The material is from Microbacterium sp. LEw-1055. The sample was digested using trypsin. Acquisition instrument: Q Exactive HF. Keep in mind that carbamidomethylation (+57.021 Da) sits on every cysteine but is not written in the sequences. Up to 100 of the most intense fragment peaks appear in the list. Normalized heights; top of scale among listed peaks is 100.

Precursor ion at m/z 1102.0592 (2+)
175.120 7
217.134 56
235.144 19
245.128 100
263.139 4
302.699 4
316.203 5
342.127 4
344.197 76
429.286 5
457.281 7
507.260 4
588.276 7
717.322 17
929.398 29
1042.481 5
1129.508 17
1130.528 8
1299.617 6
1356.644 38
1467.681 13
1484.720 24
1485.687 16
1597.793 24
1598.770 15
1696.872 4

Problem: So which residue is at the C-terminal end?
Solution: That is arginine (R).

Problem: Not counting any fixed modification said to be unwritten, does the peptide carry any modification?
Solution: Negative.

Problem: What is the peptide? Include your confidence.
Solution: YVPFVIQGGLSLPDESYYR
Estimated confidence: secure

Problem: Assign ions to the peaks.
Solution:
175.120,y1
588.276,y4
717.322,y5
929.398,y7
1042.481,y8
1129.508,y9
1299.617,y11
1356.644,y12
1484.720,y13
1597.793,y14
1696.872,y15
263.139,b2
507.260,b4
1467.681,y13-NH3
245.128,b2-H2O
235.144,a2
342.127,int. PDE
344.197,int. VPF
457.281,int. PFVI

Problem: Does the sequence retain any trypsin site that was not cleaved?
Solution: Missed sites: 0.

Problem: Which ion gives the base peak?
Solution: The signal at m/z 245.128 is annotated b2-H2O: the first 2 residues (YV), charge 1+ after loss of water.

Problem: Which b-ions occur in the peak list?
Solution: b2 and b4.

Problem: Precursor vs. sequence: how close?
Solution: The calculated m/z equals 1102.0571; accordingly, the error equals +1.9 ppm.